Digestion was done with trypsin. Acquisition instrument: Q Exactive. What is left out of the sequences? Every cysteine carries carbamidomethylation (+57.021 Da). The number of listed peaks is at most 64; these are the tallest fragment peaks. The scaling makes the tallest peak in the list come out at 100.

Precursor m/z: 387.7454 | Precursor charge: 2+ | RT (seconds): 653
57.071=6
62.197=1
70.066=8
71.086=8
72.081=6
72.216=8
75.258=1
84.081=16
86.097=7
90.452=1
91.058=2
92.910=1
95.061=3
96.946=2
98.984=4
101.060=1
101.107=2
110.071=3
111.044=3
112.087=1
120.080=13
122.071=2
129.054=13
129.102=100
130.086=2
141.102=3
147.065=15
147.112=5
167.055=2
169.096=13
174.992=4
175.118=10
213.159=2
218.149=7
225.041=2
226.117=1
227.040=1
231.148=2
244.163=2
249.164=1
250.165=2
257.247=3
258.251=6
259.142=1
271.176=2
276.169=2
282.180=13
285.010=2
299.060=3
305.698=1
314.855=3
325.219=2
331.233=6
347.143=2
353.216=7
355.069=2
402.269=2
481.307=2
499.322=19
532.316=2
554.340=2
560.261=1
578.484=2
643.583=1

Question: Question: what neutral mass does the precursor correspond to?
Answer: Using (m/z − 1.00728) × 2, the mass is 773.476 Da.

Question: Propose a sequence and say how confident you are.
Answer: FKPALAK
How sure: 99%

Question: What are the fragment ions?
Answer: 70.066 [Imm-P] | 84.081 [Imm-K-NH3] | 86.097 [Imm-L/I] | 101.107 [Imm-K] | 120.080 [Imm-F] | 129.102 [y1-H2O] | 130.086 [y1-NH3] | 147.112 [y1] | 218.149 [y2] | 250.165 [y5++] | 259.142 [b2-NH3] | 276.169 [b2] | 282.180 [internal-PAL] | 305.698 [y6-NH3++] | 331.233 [y3] | 353.216 [internal-PALA] | 402.269 [y4] | 499.322 [y5]

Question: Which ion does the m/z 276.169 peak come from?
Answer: The signal at m/z 276.169 is annotated b2: the first 2 residues (FK), charge 1+.